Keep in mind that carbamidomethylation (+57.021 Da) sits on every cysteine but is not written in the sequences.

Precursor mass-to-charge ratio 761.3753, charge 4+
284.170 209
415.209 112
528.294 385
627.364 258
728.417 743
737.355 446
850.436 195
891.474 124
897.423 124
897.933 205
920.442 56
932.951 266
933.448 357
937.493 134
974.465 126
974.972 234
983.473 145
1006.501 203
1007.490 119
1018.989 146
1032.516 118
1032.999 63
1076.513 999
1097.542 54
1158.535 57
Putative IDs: {"DAERPPALEDEATRLEATADYTVLMHK": "very strong, 99%"}
PTMs: none | Calculated monoisotopic mass: 3041.4764 Da | Precursor error: -1.4 ppm | Source protein: Peptidoglycan-binding protein CsiV (PP_2147, Q88KZ2) | Position in protein: 58-84 | Neutral mass: 3041.472 Da
Identified fragments:
284.170 209 y(2)
415.209 112 y(3)
528.294 385 y(4)
627.364 258 y(5)
728.417 743 y(6)
737.355 446 b(7)
850.436 195 b(8)
891.474 124 y(7)
897.423 124 b(16)^2+
897.933 205 unassigned
920.442 56 b(25)^3+
932.951 266 b(17)^2+
933.448 357 b(17)^2+ 13C
937.493 134 unassigned
974.465 126 b(18)-H2O^2+
974.972 234 b(18)-NH3^2+
983.473 145 b(18)^2+
1006.501 203 y(8)
1007.490 119 unassigned
1018.989 146 b(19)^2+
1032.516 118 y(18)^2+
1032.999 63 unassigned
1076.513 999 b(20)^2+
1097.542 54 unassigned
1158.535 57 unassigned

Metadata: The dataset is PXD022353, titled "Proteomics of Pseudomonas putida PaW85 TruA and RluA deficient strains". Taxonomy: Pseudomonas putida KT2440. Conditions of this sample: strain: PaW85 (KT2440 isogenic); material: whole cells; genotype: truA deletion; medium: M9 glucose + casamino acids; time: mid-log phase. Protease: trypsin. Acquisition instrument: LTQ Orbitrap XL.